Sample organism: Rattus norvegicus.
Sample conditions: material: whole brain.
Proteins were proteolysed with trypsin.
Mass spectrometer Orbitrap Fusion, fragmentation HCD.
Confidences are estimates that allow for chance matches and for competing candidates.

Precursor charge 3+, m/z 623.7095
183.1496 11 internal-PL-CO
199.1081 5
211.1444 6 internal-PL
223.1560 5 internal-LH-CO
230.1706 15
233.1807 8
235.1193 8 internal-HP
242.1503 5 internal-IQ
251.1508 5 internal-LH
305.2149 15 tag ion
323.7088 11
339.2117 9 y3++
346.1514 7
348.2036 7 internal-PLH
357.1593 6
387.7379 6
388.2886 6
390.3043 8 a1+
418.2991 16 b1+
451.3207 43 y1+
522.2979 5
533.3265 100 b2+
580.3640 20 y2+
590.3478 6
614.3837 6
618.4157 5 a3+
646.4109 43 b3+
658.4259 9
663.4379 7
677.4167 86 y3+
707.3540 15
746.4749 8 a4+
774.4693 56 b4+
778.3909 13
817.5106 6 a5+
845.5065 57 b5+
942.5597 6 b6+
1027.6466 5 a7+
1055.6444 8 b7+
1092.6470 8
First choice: (tmtpro)-LDIQAPLHPEK(tmtpro)
Chance of being right: 99%
Molecular formula: C73[13C]14H143N17[15N]4O23 | Calculated mass: 1868.1017 Da | Error: +2.7 ppm | Backbone bonds with an ion: 10 of 10 | Observed mass: 1868.107 Da